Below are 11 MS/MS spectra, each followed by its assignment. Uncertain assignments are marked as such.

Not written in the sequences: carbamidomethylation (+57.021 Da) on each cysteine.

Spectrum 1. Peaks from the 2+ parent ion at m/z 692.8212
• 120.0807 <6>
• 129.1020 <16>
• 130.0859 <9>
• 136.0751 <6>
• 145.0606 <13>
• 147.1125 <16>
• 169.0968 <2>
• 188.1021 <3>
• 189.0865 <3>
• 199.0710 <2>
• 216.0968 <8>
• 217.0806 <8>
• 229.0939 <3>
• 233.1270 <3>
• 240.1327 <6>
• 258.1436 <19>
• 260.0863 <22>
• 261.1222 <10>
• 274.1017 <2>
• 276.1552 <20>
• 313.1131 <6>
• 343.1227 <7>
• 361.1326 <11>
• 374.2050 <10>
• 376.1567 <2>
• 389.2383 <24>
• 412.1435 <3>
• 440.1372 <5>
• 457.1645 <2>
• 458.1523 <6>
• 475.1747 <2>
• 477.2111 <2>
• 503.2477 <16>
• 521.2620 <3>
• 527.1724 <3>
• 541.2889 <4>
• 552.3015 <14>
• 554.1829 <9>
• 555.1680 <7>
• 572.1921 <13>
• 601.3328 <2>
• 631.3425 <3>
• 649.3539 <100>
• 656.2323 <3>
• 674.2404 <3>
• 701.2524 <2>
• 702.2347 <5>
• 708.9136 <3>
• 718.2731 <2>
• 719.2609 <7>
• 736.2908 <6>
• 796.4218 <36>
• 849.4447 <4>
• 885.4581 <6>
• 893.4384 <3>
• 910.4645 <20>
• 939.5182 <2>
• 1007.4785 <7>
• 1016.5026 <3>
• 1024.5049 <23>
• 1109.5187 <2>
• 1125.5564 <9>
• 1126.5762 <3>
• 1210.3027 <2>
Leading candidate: SGDTNNFPYLEK
Confidence in the match: very strong, 99%
Peak assignments: 649.3539: y5, 796.4218: y6, 389.2383: y3, 1024.5049: y8, 260.0863: b3, 276.1552: y2, 910.4645: y7, 258.1436: y2-H2O, 129.1020: y1-H2O, 147.1125: y1, 503.2477: PYLE internal, 552.3015: y4, 572.1921: b6-NH3, 145.0606: b2, 361.1326: b4, 261.1222: PY internal, 374.2050: PYL internal, 130.0859: y1-NH3, 1125.5564: y9, 216.0968: TN internal, 217.0806: DT internal, 1007.4785: y8-NH3, 719.2609: b7-NH3, 343.1227: b4-H2O, 120.0807: Imm-F, 736.2908: b7, 458.1523: b5-NH3, 136.0751: Imm-Y, 631.3425: y5-H2O, 188.1021: TN-CO internal, 233.1270: PY-CO internal, 189.0865: DT-CO internal, 893.4384: y7-NH3, 229.0939: NN internal, 274.1017: GDT internal, 457.1645: b5-H2O, 199.0710: DT-H2O internal, 718.2731: b7-H2O, 475.1747: b5, 477.2111: TNNF internal

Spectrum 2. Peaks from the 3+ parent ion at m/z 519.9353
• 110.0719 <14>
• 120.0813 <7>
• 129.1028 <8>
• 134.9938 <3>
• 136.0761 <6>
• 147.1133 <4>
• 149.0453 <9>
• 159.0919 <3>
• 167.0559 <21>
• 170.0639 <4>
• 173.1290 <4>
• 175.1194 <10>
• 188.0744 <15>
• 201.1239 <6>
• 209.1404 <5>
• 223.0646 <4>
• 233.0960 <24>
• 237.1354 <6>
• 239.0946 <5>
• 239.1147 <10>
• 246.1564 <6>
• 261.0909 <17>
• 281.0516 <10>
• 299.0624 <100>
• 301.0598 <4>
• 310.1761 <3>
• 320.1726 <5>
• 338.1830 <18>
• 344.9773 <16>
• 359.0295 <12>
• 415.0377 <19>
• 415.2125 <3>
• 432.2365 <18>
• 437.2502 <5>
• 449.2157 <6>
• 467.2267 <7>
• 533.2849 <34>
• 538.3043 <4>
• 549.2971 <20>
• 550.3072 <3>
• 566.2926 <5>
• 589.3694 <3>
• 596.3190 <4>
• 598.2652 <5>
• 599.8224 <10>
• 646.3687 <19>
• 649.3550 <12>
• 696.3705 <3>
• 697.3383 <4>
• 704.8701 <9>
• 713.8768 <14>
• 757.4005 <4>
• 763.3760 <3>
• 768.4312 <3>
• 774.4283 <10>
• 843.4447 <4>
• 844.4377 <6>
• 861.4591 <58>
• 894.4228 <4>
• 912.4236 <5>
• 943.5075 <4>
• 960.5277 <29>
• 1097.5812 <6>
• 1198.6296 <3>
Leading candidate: MEVTHVSQLTWAR
Confidence in the match: very strong, 99%
Peak assignments: 861.4591: y7, 533.2849: y4, 960.5277: y8, 233.0960: a2, 549.2971: y9++, 646.3687: y5, 432.2365: y3, 338.1830: VTH internal, 261.0909: b2, 110.0719: Imm-H, 713.8768: y12++, 649.3550: y11++, 599.8224: y10++, 175.1194: y1, 239.1147: TH internal, 774.4283: y6, 704.8701: y12-H2O++, 467.2267: EVTH internal, 246.1564: y2, 1097.5812: y9, 237.1354: HV internal, 844.4377: y7-NH3, 201.1239: VT internal, 209.1404: HV-CO internal, 320.1726: VTH-H2O internal, 437.2502: VTHV internal, 912.4236: b8, 598.2652: b5, 173.1290: VT-CO internal, 697.3383: b6, 894.4228: b8-H2O, 843.4447: y7-H2O, 943.5075: y8-NH3, 757.4005: y6-NH3, 159.0919: Imm-W, 1198.6296: y10, 415.2125: y3-NH3

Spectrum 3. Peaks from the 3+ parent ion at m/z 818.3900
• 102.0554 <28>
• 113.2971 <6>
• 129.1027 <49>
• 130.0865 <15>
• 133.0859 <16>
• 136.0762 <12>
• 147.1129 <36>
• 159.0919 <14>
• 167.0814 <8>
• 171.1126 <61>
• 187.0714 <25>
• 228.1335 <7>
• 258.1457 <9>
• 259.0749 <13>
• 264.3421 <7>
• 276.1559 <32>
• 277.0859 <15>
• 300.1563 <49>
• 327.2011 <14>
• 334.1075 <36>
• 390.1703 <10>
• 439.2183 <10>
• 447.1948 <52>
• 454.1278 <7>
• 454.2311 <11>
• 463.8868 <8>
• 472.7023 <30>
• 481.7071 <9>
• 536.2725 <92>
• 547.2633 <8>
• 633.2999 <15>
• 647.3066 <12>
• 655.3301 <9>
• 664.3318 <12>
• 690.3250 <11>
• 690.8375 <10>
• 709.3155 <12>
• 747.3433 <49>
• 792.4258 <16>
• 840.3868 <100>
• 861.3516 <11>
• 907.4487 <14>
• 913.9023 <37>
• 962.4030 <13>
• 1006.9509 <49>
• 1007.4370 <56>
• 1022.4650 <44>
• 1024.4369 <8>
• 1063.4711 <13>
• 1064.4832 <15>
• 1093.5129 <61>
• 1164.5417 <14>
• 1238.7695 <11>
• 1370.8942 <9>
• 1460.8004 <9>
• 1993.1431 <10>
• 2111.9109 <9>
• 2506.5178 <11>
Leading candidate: AKKLGEM(ox)WNNTAADDKQPYEK
Confidence in the match: strong, 90%
Peak assignments: 840.3868: y14++, 536.2725: y4, 171.1126: LG internal, 1093.5129: y9, 300.1563: LGE internal, 747.3433: y13++, 129.1027: y1-H2O, 1006.9509: y17++, 1022.4650: y8, 913.9023: y15++, 147.1129: y1, 334.1075: GEM(ox) internal, 276.1559: y2, 102.0554: Imm-E, 187.0714: GE internal, 792.4258: y6, 277.0859: EM(ox) internal, 633.2999: y11++, 130.0865: y1-NH3, 1164.5417: y10, 159.0919: Imm-W, 907.4487: y7, 1063.4711: y18++, 259.0749: EM(ox)-H2O internal, 136.0762: Imm-Y, 664.3318: y5, 647.3066: y5-NH3, 690.3250: y12++, 454.2311: y7++, 439.2183: y3, 258.1457: y2-H2O, 547.2633: y9++

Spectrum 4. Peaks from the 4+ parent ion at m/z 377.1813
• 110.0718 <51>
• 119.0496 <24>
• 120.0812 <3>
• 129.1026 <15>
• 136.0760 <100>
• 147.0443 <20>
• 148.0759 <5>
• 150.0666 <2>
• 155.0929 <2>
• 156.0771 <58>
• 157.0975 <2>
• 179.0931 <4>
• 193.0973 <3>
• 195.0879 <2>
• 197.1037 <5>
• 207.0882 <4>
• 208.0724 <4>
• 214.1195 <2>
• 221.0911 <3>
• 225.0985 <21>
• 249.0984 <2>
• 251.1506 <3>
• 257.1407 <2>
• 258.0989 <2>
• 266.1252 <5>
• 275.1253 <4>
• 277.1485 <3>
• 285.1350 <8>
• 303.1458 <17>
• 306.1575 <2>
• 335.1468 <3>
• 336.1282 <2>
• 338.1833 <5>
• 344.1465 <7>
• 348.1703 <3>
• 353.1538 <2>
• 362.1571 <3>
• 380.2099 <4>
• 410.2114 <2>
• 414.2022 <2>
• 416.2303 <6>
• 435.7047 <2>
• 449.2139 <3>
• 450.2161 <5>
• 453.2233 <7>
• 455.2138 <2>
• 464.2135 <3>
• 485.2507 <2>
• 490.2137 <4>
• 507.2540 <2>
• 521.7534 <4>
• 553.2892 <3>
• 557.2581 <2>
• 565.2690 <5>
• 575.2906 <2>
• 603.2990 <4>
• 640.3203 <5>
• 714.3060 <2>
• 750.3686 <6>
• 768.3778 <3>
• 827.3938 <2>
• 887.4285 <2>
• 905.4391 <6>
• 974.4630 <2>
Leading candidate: YGGVSHHQSHLFH
Confidence in the match: very strong, 99%
Peak assignments: 136.0760: Imm-Y, 156.0771: y1, 110.0718: Imm-H, 225.0985: SH internal, 303.1458: y2, 129.1026: GV-CO internal, 285.1350: y2-H2O, 344.1465: SHH-H2O internal, 453.2233: y7++, 416.2303: y3, 750.3686: y6-H2O, 905.4391: y7, 266.1252: HQ internal, 197.1037: SH-CO internal, 338.1833: SHL internal, 640.3203: y5, 565.2690: y9++, 490.2137: SHHQ internal, 207.0882: SH-H2O internal, 275.1253: HH internal, 521.7534: y8++, 251.1506: HL internal, 553.2892: y4, 120.0812: Imm-F, 464.2135: b5, 277.1485: y4++, 362.1571: SHH internal, 768.3778: y6, 221.0911: b2, 348.1703: y8+++, 193.0973: a2, 214.1195: GGV internal, 485.2507: SHLF internal, 887.4285: y7-H2O, 157.0975: GV internal

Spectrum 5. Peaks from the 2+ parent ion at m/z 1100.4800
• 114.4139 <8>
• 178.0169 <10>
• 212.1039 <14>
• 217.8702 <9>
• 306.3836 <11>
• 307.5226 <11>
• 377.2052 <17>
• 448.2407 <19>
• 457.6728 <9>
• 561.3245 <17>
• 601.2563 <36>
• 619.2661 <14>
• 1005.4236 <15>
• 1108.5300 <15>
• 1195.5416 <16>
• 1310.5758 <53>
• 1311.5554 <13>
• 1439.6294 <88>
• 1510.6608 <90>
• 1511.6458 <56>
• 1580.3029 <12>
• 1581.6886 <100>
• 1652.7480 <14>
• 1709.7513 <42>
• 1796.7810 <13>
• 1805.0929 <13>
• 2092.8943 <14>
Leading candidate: ASASSSGAAAEDSSAMEELATEK
Confidence in the match: very strong, 99%
Peak assignments: 1581.6886: y15, 1510.6608: y14, 1439.6294: y13, 1310.5758: y12, 1709.7513: y17, 601.2563: b8-H2O, 448.2407: y4, 377.2052: y3, 561.3245: y5, 1195.5416: y11, 1108.5300: y10, 1005.4236: b12, 1652.7480: y16, 212.1039: b3-H2O, 619.2661: b8, 1796.7810: y18

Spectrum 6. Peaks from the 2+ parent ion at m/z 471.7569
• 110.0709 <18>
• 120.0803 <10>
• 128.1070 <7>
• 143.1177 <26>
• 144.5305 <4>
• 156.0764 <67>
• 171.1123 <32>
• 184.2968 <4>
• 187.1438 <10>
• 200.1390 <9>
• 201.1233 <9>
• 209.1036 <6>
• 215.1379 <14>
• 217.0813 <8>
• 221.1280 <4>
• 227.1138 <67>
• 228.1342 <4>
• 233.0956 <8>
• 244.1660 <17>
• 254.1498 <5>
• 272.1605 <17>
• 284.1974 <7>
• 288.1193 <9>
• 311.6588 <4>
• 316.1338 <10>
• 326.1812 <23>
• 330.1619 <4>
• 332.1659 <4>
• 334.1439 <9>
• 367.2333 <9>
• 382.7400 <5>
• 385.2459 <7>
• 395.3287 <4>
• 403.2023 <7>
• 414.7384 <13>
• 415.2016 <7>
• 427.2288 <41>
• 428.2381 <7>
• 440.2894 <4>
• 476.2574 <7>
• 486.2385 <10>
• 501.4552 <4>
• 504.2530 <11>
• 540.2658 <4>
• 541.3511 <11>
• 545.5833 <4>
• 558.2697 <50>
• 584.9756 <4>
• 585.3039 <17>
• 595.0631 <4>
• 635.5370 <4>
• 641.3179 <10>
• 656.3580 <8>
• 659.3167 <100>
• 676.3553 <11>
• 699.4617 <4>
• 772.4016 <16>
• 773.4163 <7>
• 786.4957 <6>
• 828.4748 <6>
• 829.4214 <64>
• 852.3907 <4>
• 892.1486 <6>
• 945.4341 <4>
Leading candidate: LGITMTVAH
Confidence in the match: very strong, 99%
Peak assignments: 659.3167: y6, 156.0764: y1, 227.1138: y2, 829.4214: y8, 558.2697: y5, 427.2288: y4, 171.1123: b2, 143.1177: a2, 326.1812: y3, 110.0709: Imm-H, 272.1605: GIT internal, 772.4016: y7, 215.1379: IT internal, 187.1438: IT-CO internal, 316.1338: TMT-H2O internal, 334.1439: TMT internal, 201.1233: TV internal, 367.2333: b4-H2O, 233.0956: TM internal, 385.2459: b4, 403.2023: GITM internal, 284.1974: b3, 209.1036: y2-H2O, 254.1498: GIT-H2O internal, 330.1619: y6++, 332.1659: MTV internal

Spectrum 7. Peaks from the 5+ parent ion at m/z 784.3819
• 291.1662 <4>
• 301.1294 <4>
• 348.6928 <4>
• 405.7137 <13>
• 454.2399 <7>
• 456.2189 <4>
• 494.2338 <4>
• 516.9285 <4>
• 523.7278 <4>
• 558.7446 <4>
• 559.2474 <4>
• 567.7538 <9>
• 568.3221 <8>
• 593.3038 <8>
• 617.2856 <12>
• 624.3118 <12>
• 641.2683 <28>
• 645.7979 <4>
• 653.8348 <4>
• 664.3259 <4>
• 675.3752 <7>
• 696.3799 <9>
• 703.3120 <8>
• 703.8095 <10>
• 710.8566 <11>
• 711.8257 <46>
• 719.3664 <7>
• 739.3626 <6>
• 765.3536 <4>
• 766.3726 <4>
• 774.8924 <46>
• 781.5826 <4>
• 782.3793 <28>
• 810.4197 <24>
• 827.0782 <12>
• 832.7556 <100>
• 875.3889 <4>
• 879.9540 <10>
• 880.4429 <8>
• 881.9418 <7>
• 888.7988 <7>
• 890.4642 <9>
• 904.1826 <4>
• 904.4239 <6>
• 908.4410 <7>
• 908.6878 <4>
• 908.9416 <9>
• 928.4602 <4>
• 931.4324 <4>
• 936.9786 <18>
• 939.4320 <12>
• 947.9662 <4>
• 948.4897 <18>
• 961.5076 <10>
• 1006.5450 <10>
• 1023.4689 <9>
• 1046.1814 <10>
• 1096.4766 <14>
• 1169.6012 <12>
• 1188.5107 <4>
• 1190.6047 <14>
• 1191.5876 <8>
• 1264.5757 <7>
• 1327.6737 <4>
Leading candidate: RPAGSVQNPVYHNQPLNPAPSRDPHYQDPHSTAVGN
Confidence in the match: strong, 90%
Peak assignments: 832.7556: b23+++, 711.8257: y13++, 774.8924: b14++, 782.3793: y8, 641.2683: PHYQD internal, 810.4197: b8, 936.9786: b17++, 405.7137: b8++, 624.3118: PAPSRD internal, 1169.6012: b11, 939.4320: y17++, 710.8566: b13++, 879.9540: b16++, 1006.5450: b10, 1046.1814: b28+++, 703.8095: y13-NH3++ iso1, 696.3799: b7, 1023.4689: y19++, 593.3038: PHSTAV internal, 568.3221: b6, 703.3120: y13-NH3++, 454.2399: b9++, 765.3536: y8-NH3, 456.2189: PSRD internal, 494.2338: PHSTA internal, 516.9285: b14+++, 653.8348: b12++, 1188.5107: y11, 928.4602: b17-NH3++, 348.6928: b7++, 301.1294: YH internal, 766.3726: b14-NH3++
Probable co-eluting peptide: FVETQASQGTLQTR (2+), giving 675.3752: y6, 890.4642: y8, 961.5076: y9, 1190.6047: y11

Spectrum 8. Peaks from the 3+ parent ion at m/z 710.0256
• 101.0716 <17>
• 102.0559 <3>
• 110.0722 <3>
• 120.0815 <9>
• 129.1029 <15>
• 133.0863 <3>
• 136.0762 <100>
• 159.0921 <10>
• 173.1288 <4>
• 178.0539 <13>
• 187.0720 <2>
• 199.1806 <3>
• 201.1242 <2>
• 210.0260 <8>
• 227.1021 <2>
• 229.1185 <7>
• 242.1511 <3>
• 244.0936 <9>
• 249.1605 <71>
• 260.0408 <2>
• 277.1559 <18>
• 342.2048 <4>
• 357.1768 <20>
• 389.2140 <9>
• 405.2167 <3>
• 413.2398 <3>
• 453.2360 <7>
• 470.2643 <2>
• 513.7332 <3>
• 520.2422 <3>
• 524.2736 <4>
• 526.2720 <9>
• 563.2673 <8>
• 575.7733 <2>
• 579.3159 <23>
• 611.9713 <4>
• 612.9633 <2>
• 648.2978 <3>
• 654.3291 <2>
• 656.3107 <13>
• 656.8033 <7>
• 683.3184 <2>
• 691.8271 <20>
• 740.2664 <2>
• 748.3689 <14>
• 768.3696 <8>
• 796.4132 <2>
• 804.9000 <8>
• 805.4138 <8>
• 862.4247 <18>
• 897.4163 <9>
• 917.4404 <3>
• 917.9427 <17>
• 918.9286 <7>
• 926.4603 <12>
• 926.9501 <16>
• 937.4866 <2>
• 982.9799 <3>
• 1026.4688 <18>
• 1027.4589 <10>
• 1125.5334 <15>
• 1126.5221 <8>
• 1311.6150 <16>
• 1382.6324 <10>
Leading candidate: YLQDLLAWVEENQHRVD
Confidence in the match: very strong, 99%
Peak assignments: 136.0762: Imm-Y, 249.1605: a2, 691.8271: y11++, 357.1768: LQD internal, 1026.4688: y8, 862.4247: y14++, 277.1559: b2, 101.0716: Imm-Q, 917.9427: y15-NH3++, 1311.6150: y10, 1125.5334: y9, 748.3689: y12++, 656.3107: y10++, 926.4603: y15++, 1382.6324: y11, 159.0921: Imm-W, 389.2140: y3, 897.4163: y7, 244.0936: QD internal, 526.2720: y4, 804.9000: y13++, 563.2673: y9++, 768.3696: y6, 229.1185: DL internal, 342.2048: DLL internal, 110.0722: Imm-H, 520.2422: b4, 413.2398: DLLA internal, 513.7332: y8++, 982.9799: y16++, 917.4404: y15-H2O++, 242.1511: LQ internal, 102.0559: Imm-E, 405.2167: b3, 201.1242: DL-CO internal, 654.3291: y5, 683.3184: y11-NH3++, 470.2643: LQDL internal

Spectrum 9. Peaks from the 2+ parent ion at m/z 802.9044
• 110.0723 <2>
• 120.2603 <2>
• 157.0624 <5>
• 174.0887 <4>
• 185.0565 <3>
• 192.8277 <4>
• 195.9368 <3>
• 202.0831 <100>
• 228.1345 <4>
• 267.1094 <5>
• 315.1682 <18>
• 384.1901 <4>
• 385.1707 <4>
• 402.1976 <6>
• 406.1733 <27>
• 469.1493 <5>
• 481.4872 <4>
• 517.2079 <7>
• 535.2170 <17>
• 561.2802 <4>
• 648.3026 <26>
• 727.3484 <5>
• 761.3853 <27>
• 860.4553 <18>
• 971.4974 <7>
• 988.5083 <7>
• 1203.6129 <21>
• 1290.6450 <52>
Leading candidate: SNISSQQVLLEHSY
Confidence in the match: very strong, 99%
Peak assignments: 202.0831: b2, 1290.6450: y11, 406.1733: y3, 761.3853: y6, 648.3026: y5, 1203.6129: y10, 315.1682: b3, 860.4553: y7, 535.2170: y4, 988.5083: y8, 971.4974: y8-NH3, 517.2079: y4-H2O, 402.1976: b4, 267.1094: EH internal, 384.1901: b4-H2O, 385.1707: b4-NH3, 228.1345: NI internal, 174.0887: a2, 185.0565: b2-NH3, 110.0723: Imm-H

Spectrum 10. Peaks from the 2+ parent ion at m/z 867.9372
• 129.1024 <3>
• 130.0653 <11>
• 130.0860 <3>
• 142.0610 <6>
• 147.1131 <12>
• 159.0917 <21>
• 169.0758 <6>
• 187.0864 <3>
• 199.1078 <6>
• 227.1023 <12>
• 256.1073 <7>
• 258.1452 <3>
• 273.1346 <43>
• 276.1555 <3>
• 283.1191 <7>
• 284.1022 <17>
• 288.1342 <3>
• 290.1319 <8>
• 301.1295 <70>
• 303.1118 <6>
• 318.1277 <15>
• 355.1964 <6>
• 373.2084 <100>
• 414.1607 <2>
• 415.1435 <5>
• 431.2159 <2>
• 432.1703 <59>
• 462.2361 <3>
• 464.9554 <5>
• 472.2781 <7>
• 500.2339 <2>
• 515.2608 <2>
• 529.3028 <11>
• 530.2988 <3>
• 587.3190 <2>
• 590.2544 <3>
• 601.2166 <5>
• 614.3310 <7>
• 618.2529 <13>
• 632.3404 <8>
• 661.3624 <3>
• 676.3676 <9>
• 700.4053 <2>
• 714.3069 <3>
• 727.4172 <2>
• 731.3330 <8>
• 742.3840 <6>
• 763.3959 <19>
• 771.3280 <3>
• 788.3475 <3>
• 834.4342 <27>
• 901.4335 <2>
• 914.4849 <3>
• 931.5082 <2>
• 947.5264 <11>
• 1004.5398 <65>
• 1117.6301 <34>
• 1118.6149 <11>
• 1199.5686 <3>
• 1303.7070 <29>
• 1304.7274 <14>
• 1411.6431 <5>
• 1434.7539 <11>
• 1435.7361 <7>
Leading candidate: NWMWLGIASFGVPEK
Confidence in the match: very strong, 99%
Peak assignments: 373.2084: y3, 301.1295: b2, 1004.5398: y10, 432.1703: b3, 273.1346: a2, 1117.6301: y11, 1303.7070: y12, 834.4342: y8, 159.0917: Imm-W, 763.3959: y7, 284.1022: b2-NH3, 318.1277: WM internal, 618.2529: b4, 227.1023: PE internal, 147.1131: y1, 947.5264: y9, 1434.7539: y13, 529.3028: y5, 676.3676: y6, 290.1319: WM-CO internal, 731.3330: b5, 472.2781: y4, 283.1191: b2-H2O, 355.1964: y3-H2O, 199.1078: PE-CO internal, 415.1435: b3-NH3, 601.2166: b4-NH3, 130.0860: y1-NH3, 714.3069: b5-NH3, 788.3475: b6, 771.3280: b6-NH3, 258.1452: y2-H2O, 590.2544: a4, 129.1024: y1-H2O, 276.1555: y2, 901.4335: b7, 414.1607: b3-H2O

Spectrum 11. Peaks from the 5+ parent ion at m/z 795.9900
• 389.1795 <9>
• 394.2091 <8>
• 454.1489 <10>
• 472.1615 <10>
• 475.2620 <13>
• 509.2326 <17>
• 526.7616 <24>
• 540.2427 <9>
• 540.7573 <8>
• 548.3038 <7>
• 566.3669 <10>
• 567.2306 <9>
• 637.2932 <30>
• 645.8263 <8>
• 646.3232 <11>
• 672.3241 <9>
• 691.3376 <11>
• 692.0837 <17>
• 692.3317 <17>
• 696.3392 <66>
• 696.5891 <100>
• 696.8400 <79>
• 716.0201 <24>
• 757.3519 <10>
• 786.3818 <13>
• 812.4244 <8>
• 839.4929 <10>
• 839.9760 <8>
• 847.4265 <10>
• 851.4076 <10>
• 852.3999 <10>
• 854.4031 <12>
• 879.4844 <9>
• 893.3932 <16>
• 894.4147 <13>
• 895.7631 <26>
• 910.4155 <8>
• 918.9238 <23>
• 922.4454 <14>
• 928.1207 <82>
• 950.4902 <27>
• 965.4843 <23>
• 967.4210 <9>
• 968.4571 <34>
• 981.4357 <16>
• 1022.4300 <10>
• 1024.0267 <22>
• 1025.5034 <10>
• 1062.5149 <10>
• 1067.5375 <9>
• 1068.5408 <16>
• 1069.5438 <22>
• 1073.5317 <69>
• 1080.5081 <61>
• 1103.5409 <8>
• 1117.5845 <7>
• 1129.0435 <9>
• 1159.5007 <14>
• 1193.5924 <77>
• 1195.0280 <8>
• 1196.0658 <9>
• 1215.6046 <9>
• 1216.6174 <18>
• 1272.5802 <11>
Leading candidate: LDGSEVGHWVLPPAQDQPLVEANHLLHESDTDKDGR picked at isotope +1
Confidence in the match: moderate, 80%
Next best: LDGSEVGHWVLPPAQDQ(deam)PLVEANHLLHESDTDKDGR (very weak, 5%)
Peak assignments, taking the likeliest candidate: 928.1207: y25+++, 1193.5924: b11, 1073.5317: y19++, 1080.5081: b10, 968.4571: y17++, 637.2932: PPAQDQ internal, 895.7631: y24+++, 716.0201: y19+++, 918.9238: y16++, 509.2326: PPAQD internal, 981.4357: b9, 893.3932: y8, 1159.5007: y10, 475.2620: y4, 854.4031: y15++, 646.3232: b12++ iso1, 1272.5802: y11, 691.3376: y6, 1022.4300: y9, 851.4076: b16++, 1129.0435: y20-NH3++, 540.2427: PAQDQ internal, 389.1795: b8-H2O++, 910.4155: y16-NH3++, 394.2091: PPAQ internal, 645.8263: b12++, 540.7573: b10++

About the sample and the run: The specimen is from Homo sapiens. Acquired with HCD fragmentation.